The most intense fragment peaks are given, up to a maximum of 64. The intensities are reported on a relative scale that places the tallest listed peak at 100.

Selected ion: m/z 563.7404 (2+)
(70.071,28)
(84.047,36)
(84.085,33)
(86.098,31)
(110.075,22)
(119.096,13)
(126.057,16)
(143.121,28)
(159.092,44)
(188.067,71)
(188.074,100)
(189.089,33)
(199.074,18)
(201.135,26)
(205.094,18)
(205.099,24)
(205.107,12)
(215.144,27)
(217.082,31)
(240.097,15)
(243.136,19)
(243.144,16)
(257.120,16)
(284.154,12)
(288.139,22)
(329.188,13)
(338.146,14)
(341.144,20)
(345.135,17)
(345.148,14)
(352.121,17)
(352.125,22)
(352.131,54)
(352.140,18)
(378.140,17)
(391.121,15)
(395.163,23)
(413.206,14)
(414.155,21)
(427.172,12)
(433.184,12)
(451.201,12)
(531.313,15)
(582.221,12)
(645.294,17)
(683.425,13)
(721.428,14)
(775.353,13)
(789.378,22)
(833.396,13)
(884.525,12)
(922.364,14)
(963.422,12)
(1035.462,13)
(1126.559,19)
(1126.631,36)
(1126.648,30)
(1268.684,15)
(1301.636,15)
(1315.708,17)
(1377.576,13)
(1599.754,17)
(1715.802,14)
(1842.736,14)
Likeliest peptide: SEQSLTEM(+15.99)W
Conf.: 0.98
Modifications: oxidation on M8
Formula: C47H71N11O19S
Explained intensity: 23%
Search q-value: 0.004
Precursor neutral mass: 1125.466 Da
Order taken from the database: S1-E2, S4-L5, T6-E7
Peak assignments: y2 at 352.13; immonium W at 159.09; a2 at 189.09; b2 at 217.08; immonium L/I at 86.10; y1 at 205.10; b4-H2O at 414.16; b2-H2O at 199.07; b3 at 345.14; b8 at 922.36; b7 at 775.35; y4 at 582.22

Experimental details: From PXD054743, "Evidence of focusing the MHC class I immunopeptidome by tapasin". Species of origin: Homo sapiens. Recorded for this sample: strain: LCL 721.220; material: B-lymphoblast cell line; genotype: HLA-B*44:02 with tapasin; extract: MHC class I immunoaffinity purified peptides, acid eluted; fraction: 2. The workflow contained no protease digestion step. What were the spectra measured on? TripleTOF 5600.